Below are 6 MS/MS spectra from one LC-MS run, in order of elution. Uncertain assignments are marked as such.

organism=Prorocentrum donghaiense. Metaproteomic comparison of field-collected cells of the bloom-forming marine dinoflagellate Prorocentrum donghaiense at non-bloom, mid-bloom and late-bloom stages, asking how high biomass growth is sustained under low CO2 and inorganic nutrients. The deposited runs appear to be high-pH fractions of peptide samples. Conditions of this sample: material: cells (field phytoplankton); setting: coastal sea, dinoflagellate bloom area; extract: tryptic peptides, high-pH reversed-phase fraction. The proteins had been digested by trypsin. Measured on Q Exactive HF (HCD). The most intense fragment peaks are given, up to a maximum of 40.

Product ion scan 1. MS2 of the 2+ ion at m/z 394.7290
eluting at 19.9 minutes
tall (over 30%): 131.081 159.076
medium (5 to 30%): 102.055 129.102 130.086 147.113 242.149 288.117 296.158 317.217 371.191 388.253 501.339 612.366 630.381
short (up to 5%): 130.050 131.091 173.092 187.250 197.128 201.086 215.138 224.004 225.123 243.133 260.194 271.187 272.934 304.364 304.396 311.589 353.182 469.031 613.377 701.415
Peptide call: SAEIAGLK
Est. probability: 0.99
Lower-ranked matches: none
Residues whose order the peaks leave open: none
Fragment matches: 131.081 [a2+] | 159.076 [b2+] | 630.381 [y6+] | 388.253 [y4+] | 501.339 [y5+] | 317.217 [y3+] | 147.113 [y1+] | 129.102 [y1-H2O+] | 102.055 [imm(E)] | 612.366 [y6-H2O+] | 371.191 [internal EIAG] | 130.086 [y1-NH3+] | 288.117 [b3+] | 242.149 [internal IAG] | 701.415 [y7+] | 173.092 [internal AE-CO] | 201.086 [internal AE] | 260.194 [y2+] | 215.138 [internal EI-CO] | 243.133 [internal EI] | 225.123 [internal EI-H2O]

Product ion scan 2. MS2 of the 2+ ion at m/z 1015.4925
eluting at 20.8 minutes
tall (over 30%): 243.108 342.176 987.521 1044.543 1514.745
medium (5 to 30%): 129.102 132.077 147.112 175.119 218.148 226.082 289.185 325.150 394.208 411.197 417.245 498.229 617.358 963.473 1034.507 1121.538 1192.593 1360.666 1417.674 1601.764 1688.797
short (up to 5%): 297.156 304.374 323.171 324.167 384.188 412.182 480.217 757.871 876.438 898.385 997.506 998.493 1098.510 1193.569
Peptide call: NQVSSPGPAASASSGDSIGAAAK
Est. probability: 0.75
Lower-ranked matches: something unlisted (0.25)
Fragment matches: 243.108 [b2+] | 342.176 [b3+] | 1514.745 [y18+] | 226.082 [b2-NH3+] | 1121.538 [y13+] | 417.245 [y5+] | 963.473 [y11+] | 498.229 [b5-H2O+] | 1688.797 [y20+] | 1360.666 [y16+] | 1034.507 [y12+] | 289.185 [y3+] | 1417.674 [y17+] | 617.358 [y7+] | 325.150 [b3-NH3+] | 129.102 [y1-H2O+] | 411.197 [b4-H2O+] | 218.148 [y2+] | 394.208 [internal PGPAA] | 147.112 [y1+] | 1601.764 [y19+] | 876.438 [y10+] | 757.871 [y18++] | 412.182 [b4-NH3+] | 323.171 [internal PGPA] | 324.167 [b3-H2O+] | 297.156 [internal GPAA]

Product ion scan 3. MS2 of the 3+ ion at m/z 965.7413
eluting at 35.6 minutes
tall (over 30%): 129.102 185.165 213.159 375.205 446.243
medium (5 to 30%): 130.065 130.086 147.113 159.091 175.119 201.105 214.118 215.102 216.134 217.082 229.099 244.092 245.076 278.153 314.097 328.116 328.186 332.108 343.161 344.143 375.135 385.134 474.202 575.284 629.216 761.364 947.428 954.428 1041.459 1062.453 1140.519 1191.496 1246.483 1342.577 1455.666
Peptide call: IVDESASKPDDWDDEEDGEWEAPMK as its M+2 isotope
Est. probability: 0.90
Lower-ranked matches: none
Residues whose order the peaks leave open: I1-V2, E4-E15, G18-E19
Fragment matches: 185.165 [a2+] | 375.205 [y3+] | 446.243 [y4+] | 213.159 [b2+] | 129.102 [y1-H2O+] | 159.091 [imm(W)] | 245.076 [internal DE] | 947.428 [y8+] | 147.113 [y1+] | 328.186 [b3+] | 761.364 [y6+] | 216.134 [internal SK] | 1062.453 [y9+] | 278.153 [y2+] | 575.284 [y5+] | 229.099 [internal PM] | 332.108 [internal DES] | 201.105 [internal PM-CO] | 314.097 [internal DES-H2O] | 1191.496 [y10+] | 217.082 [internal ES] | 130.086 [y1-NH3+] | 344.143 [internal VDE] | 629.216 [internal PDDWD] | 328.116 [internal PDD] | 215.102 [internal VD]

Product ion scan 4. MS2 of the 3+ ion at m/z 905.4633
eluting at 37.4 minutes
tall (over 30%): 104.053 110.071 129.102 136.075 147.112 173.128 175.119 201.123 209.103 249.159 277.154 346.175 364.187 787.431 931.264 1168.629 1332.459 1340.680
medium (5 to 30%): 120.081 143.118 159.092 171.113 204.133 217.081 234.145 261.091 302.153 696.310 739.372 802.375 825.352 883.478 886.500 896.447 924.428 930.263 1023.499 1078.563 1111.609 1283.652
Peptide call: unidentified

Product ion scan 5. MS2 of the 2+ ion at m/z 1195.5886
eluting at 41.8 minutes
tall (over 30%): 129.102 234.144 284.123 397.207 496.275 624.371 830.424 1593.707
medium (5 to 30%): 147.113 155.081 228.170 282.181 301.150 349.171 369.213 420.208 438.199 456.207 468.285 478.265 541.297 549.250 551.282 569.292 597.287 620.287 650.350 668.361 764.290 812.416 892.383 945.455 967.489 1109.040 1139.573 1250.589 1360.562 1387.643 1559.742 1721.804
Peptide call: TAPGEIVKPMDASFDPLAEGESK as its M+1 isotope
Est. probability: 0.99
Lower-ranked matches: none
Residues whose order the peaks leave open: T1-A2, P3-E5, P9-D11, A12-F14, P16-L17, G20-E21
Fragment matches: 830.424 [y8+] | 397.207 [internal PGEI] | 284.123 [internal PGE] | 1593.707 [y15+] | 496.275 [internal PGEIV] | 234.144 [y2+] | 624.371 [internal PGEIVK] | 129.102 [y1-H2O+] | 420.208 [y4+] | 551.282 [b6-H2O+] | 620.287 [y6+] | 569.292 [b6+] | 549.250 [y5+] | 668.361 [b7+] | 650.350 [b7-H2O+] | 1559.742 [b15+] | 597.287 [internal PLAEGE] | 438.199 [b5-H2O+] | 1109.040 [y21++] | 1721.804 [y16+] | 1250.589 [y12+] | 456.207 [b5+] | 155.081 [b2-H2O+] | 147.113 [y1+] | 945.455 [y9+] | 1139.573 [b11+] | 812.416 [y8-H2O+] | 228.170 [internal VK] | 282.181 [internal PLA] | 967.489 [y18++] | 541.297 [a6+]

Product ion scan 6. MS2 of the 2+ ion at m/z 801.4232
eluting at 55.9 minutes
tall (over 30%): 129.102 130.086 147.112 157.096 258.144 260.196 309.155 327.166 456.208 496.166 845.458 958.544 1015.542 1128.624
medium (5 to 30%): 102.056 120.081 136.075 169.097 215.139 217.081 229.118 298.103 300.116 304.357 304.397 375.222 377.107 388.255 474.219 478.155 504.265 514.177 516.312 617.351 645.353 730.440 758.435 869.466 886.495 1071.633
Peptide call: THSSDILDLLEDLK as its M+3 isotope
Est. probability: 0.99
Lower-ranked matches: none
Residues whose order the peaks leave open: T1-D5
Fragment matches: 147.112 [y1+] | 958.544 [y8+] | 129.102 [y1-H2O+] | 130.086 [y1-NH3+] | 260.196 [y2+] | 845.458 [y7+] | 375.222 [y3+] | 102.056 [imm(E)] | 730.440 [y6+] | 504.265 [y4+] | 1071.633 [y9+] | 617.351 [y5+]